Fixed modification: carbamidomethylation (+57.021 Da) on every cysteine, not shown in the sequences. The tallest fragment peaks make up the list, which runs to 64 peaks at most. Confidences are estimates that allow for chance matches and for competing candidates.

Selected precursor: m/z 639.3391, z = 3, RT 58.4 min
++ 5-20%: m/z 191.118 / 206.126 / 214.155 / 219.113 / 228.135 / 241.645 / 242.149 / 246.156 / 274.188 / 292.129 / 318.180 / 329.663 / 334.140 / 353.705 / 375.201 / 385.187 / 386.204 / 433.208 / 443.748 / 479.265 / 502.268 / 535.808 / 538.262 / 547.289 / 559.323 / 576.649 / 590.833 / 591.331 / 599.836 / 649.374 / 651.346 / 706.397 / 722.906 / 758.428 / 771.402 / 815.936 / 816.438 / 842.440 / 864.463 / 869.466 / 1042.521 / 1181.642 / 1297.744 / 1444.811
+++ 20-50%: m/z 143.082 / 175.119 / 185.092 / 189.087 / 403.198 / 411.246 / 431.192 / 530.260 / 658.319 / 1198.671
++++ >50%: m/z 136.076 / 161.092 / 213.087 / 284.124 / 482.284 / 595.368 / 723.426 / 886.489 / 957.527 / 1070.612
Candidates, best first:
1) TSPDAFVQLAYQLAHVR, 99%
Modified residues: none; Chemical formula: C87H134N24O25; Precursor error: +0.1 ppm; Intensity explained: 84%; Backbone bonds with an ion: 15 of 16; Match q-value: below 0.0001; Stretches of unproven order: T1-S2
Peak labels: 136.08 (imm Y); 161.09 (a2); 175.12 (y1); 185.09 (internal SP); 189.09 (b2); 206.13 (y3++); 213.09 (internal PD); 214.16 (internal QL-CO); 228.14 (internal VQ); 241.65 (y4++); 242.15 (internal QL); 274.19 (y2); 284.12 (internal PDA); 292.13 (internal YQ); 318.18 (internal AFV); 334.14 (internal DAF); 353.71 (y6-NH3++); 411.25 (y3); 431.19 (internal PDAF); 433.21 (internal DAFV); 443.75 (y7++); 479.27 (y8++); 482.28 (y4); 530.26 (internal PDAFV); 535.81 (y9++); 576.65 (y15+++); 591.33 (y10-NH3++); 595.37 (y5); 599.84 (y10++); 649.37 (y11++); 658.32 (internal PDAFVQ); 706.40 (y6-NH3); 722.91 (y12++); 723.43 (y6); 758.43 (y13++); 815.94 (y14++); 816.44 (y14++ isotope); 864.46 (y15++); 869.47 (y7-NH3); 886.49 (y7); 957.53 (y8); 1070.61 (y9); 1181.64 (y10-NH3); 1198.67 (y10); 1297.74 (y11); 1444.81 (y12)
Likely also present: AFELDKAVYEVLYEAR (3+, m/z 639.33): 219.11 (b2); 246.16 (y2); 375.20 (y3); 538.26 (y4); 651.35 (y5); 1042.52 (y8)

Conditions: The sample was sourced from Frankia alni ACN14a. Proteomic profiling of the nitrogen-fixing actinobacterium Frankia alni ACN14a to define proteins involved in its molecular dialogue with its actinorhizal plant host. Cleaved with trypsin. Analysis was carried out on Q Exactive.